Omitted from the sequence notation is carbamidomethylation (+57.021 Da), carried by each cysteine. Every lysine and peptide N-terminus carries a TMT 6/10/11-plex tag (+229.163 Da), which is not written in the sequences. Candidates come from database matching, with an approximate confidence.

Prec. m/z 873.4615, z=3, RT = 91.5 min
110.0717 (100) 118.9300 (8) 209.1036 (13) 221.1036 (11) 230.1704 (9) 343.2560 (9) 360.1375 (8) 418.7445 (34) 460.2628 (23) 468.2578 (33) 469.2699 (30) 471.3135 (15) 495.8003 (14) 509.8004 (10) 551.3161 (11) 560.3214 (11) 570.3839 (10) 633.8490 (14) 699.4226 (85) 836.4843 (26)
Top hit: LQVEHTVTEEITDVDLVHAQL (90%)
Calculated monoisotopic mass: 2617.3802 Da | Matched intensity: 89% | Termini: one end was not made by the enzyme | Order not fixed by the main ion series: V7-E9, E10-V17, H18-L21
Ions assigned: imm(H) 110.0717, b4 699.4226, b5++ 418.7445, y4 468.2578, b6++ 469.2699, b5 836.4843, b6-H2O++ 460.2628, b2 471.3135, b9++ 633.8490, int HA 209.1036, b8-H2O++ 560.3214, b3 570.3839, b7-H2O++ 509.8004, intact tag 230.1704, b1 343.2560

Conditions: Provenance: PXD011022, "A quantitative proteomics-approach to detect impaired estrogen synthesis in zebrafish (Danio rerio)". Sample organism: Danio rerio. Tissue homogenized in urea/thiourea/CHAPS/TEAB; TCEP reduction, iodoacetamide alkylation, overnight trypsin digestion; TMT-6plex labelling and pooling; nanoLC gradient 5–95% acetonitrile, data-dependent acquisition on Q Exactive. The peptides come from proteins digested with trypsin. Run on Q Exactive.